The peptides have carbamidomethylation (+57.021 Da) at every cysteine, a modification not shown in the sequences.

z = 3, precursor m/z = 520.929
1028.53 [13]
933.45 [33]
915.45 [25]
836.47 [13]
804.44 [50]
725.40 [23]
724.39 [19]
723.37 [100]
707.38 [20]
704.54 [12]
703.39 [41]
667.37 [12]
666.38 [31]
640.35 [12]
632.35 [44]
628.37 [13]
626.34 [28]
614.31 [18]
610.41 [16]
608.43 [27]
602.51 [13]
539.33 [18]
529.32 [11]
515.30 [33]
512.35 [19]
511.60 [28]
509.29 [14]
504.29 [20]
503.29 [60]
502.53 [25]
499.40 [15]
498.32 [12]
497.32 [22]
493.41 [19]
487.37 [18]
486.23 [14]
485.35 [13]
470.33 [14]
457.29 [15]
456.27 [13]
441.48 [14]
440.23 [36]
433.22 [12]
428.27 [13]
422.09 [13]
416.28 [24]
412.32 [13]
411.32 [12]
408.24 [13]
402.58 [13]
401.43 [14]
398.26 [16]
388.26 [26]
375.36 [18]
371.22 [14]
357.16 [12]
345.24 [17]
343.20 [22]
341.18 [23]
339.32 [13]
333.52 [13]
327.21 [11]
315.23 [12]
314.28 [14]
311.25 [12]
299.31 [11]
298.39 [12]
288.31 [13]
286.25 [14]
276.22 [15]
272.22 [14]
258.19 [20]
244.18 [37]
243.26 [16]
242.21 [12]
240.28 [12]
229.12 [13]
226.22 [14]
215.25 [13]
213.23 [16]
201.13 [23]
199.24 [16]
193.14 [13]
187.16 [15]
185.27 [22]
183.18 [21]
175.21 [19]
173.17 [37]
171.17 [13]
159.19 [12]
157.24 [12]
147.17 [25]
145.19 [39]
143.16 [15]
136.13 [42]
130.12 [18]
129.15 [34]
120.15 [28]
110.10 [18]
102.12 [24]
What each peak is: 147.17 is y1; 276.22 is y2; 375.36 is y3; 503.29 is y4; 632.35 is y5; 703.39 is y6; 804.44 is y7; 933.45 is y8; 666.38 is y12 2+; 173.17 is b2; 416.28 is b5; 515.30 is b6; 628.37 is b7; 129.15 is y1-H2O; 486.23 is y4-NH3; 614.31 is y5-H2O; 145.19 is a2; 258.19 is y2-H2O or b6 2+; 504.29 is y4 13C; 704.54 is y6 13C
Candidate sequences:
- ATGGEVLETAEQVEK: 99%
Elemental formula: C65H109N17O27 | Calculated monoisotopic mass: 1559.7679 Da | Share of listed intensity explained: 29% | Bonds covered: 12 of 14 | Order taken from the database: A1-T2, G4-E5

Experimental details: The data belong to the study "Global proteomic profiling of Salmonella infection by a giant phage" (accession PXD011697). The biological material was derived from Salmonella phage SPN3US. Conditions of this sample: material: cells; medium: M9CA medium with glucose. The sample was digested using trypsin. Spectra from Orbitrap Fusion Lumos. Low-resolution MS/MS; allow 0.5 m/z on fragment masses.